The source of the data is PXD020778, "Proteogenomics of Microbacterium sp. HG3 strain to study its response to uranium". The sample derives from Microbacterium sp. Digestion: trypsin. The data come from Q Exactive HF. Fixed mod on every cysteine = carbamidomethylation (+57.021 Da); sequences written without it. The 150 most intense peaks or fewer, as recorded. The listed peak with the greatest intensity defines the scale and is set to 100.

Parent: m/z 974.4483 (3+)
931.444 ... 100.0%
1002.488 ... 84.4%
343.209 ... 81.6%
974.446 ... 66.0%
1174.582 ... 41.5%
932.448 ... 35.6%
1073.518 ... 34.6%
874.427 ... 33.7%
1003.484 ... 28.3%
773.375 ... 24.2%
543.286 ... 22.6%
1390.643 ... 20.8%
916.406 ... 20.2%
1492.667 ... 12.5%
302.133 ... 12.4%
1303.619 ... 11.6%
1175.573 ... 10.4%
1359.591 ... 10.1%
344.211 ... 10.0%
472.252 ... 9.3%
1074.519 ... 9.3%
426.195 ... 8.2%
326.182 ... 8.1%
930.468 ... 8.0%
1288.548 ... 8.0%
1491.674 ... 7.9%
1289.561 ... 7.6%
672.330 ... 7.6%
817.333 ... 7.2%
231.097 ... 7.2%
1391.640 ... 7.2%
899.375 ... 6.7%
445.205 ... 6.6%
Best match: SDNKENEVTEAAAATSETAAGTTQ[+0.9840]AEPAR
Assignment confidence: 0.99
Mods: deamidation on Q24
Elemental formula: C116H189N35O53
Theoretical neutral mass: 2920.3170 Da
Precursor mass error: +2.1 ppm
Share of listed intensity explained: 97%
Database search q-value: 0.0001
From protein: Small ribosomal subunit protein uS5 (rpsE, A0A4Y4B1K9)
Neutral mass: 2920.323 Da
Order not fixed by the main ion series: S1-K4, E5-E7, T9-A12, P27-R29
Marked peaks: y3 (343.209); y4 (472.252); y5 (543.286); y6 (672.330); y7 (773.375); y8 (874.427); y9 (931.444); y10 (1002.488); y11 (1073.518); y12 (1174.582); y13 (1303.619); y14 (1390.643); y15 (1491.674); b4 (445.205); b7 (817.333); b8 (916.406); b12 (1288.548); b13 (1359.591); y3-NH3 (326.182); b8-NH3 (899.375); prec+++ (974.446); int(TE) (231.097); int(TEA) (302.133); y3 M+1 (344.211); y9 M+1 (932.448); y10 M+1 (1003.484); y11 M+1 (1074.519); b12 M+1 (1289.561); y14 M+1 (1391.640); y15 M+1 (1492.667)